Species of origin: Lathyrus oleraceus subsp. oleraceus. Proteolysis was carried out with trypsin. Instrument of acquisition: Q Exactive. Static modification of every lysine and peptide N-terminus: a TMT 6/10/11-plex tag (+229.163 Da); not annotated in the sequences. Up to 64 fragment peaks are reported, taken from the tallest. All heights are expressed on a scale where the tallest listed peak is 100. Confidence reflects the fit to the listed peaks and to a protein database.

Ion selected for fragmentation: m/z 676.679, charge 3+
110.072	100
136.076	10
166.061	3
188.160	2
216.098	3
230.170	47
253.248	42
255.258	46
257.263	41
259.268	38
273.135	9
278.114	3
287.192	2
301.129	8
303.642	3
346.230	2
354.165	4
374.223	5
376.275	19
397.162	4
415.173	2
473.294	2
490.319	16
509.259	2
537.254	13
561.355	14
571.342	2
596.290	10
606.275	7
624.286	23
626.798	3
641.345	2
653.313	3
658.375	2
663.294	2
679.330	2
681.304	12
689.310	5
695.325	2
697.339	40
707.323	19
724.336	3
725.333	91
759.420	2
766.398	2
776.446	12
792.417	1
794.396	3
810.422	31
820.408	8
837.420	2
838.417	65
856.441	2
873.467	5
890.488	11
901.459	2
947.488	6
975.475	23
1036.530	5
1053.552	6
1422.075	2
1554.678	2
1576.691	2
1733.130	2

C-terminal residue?
Lysine [K].

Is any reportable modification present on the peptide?
Yes, this peptide has dioxidation on M3.

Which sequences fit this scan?
* GSM[+31.9898]STIHYNTNANK [probable]

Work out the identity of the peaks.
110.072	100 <imm(H)>
136.076	10 <imm(Y)>
166.061	3 <?>
188.160	2 <?>
216.098	3 <internal NT>
230.170	47 <tag ion>
253.248	42 <?>
255.258	46 <?>
257.263	41 <?>
259.268	38 <?>
273.135	9 <internal HY-CO>
278.114	3 <internal YN>
287.192	2 <b1+>
301.129	8 <internal HY>
303.642	3 <?>
346.230	2 <a2+>
354.165	4 <?>
374.223	5 <b2+>
376.275	19 <y1+>
397.162	4 <?>
415.173	2 <internal HYN>
473.294	2 <y2-NH3+>
490.319	16 <y2+>
509.259	2 <a3+>
537.254	13 <b3+>
561.355	14 <y3+>
571.342	2 <?>
596.290	10 <a4+>
606.275	7 <b4-H2O+>
624.286	23 <b4+>
626.798	3 <b9++>
641.345	2 <?>
653.313	3 <?>
658.375	2 <y4-NH3+>
663.294	2 <?>
679.330	2 <?>
681.304	12 <?>
689.310	5 <?>
695.325	2 <?>
697.339	40 <a5+>
707.323	19 <b5-H2O+>
724.336	3 <?>
725.333	91 <b5+>
759.420	2 <y5-NH3+>
766.398	2 <?>
776.446	12 <y5+>
792.417	1 <?>
794.396	3 <?>
810.422	31 <a6+>
820.408	8 <b6-H2O+>
837.420	2 <?>
838.417	65 <b6+>
856.441	2 <?>
873.467	5 <y6-NH3+>
890.488	11 <y6+>
901.459	2 <?>
947.488	6 <?>
975.475	23 <b7+>
1036.530	5 <y7-NH3+>
1053.552	6 <y7+>
1422.075	2 <?>
1554.678	2 <?>
1576.691	2 <?>
1733.130	2 <?>